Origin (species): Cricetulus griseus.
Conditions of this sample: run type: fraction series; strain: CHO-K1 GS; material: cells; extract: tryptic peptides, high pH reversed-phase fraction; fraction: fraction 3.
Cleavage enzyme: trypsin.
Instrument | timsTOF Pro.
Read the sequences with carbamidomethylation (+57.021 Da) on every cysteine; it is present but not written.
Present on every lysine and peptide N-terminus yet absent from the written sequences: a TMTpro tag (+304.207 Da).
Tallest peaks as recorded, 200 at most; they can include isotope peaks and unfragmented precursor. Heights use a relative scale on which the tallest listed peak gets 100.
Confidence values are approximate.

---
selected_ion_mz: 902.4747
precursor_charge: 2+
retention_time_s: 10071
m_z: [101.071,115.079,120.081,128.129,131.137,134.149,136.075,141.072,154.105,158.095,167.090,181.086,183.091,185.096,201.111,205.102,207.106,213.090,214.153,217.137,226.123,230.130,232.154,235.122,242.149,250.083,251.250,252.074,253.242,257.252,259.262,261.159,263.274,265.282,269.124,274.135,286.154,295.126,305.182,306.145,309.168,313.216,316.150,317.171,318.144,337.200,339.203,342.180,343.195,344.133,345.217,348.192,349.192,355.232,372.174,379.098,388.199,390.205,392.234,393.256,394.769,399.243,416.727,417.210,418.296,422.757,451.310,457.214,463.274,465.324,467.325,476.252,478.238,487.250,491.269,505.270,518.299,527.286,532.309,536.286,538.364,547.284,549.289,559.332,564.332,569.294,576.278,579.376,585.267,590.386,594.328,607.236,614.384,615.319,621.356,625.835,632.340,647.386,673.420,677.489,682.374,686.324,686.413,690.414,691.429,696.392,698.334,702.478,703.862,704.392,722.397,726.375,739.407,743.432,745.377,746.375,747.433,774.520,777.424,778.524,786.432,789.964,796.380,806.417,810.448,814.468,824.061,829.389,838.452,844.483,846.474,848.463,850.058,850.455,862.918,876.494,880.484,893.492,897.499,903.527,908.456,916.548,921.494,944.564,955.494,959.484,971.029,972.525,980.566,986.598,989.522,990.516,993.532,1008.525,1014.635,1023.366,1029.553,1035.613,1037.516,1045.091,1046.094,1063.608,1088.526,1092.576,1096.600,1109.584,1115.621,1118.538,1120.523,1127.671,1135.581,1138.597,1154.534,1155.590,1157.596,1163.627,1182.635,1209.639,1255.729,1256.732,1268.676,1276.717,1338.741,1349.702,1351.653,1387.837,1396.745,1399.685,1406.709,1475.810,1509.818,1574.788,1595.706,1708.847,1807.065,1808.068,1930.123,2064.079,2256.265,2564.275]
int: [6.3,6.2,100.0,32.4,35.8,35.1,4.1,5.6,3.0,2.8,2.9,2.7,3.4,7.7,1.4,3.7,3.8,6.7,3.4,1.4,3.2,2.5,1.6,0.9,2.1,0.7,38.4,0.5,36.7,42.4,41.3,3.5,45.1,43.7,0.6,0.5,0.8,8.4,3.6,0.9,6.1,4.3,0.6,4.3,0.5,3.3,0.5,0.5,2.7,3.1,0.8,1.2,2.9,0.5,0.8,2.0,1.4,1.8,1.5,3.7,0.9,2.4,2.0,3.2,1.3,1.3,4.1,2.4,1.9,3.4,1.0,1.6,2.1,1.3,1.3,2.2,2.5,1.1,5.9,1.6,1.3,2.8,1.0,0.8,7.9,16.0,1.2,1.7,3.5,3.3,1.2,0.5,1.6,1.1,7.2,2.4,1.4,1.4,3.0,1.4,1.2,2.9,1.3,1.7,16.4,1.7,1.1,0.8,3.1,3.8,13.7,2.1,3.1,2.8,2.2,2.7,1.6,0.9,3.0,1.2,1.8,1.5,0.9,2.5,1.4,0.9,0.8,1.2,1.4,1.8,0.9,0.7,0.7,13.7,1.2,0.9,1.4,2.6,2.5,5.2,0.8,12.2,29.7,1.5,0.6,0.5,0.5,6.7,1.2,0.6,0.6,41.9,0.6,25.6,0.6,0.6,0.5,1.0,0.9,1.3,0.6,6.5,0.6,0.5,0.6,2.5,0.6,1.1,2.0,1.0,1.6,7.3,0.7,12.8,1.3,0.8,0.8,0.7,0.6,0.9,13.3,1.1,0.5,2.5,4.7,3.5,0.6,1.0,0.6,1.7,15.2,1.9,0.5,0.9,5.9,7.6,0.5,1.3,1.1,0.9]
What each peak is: y2 +FE 295.126; b3 +GTT 564.332; b4 +G 621.356; b5 +T 722.397; b6 +Q 850.455; b7 +A 921.494; b8 +S 1008.525; b9 +F 1155.590; b10 +L 1268.676; b11 +Q 1396.745; b12 +L 1509.818; y3-H2O 390.205; b5-H2O 704.392; b8-H2O 990.516; a7 893.492; internal ASF 306.145; internal SFL 348.192; internal LQL 355.232; internal SFLQ 476.252; imm(Q) 101.071; imm(F) 120.081; reporter ion 128.129; reporter ion 131.137; reporter ion 134.149
Hits:
1. GTTGTQASFLQLFE - high
Molecular formula: C75[13C]7H127N17[15N]2O26
Theoretical neutral mass: 1802.9375 Da
Precursor error: -1.5 ppm
Cleavage: one end was not made by the enzyme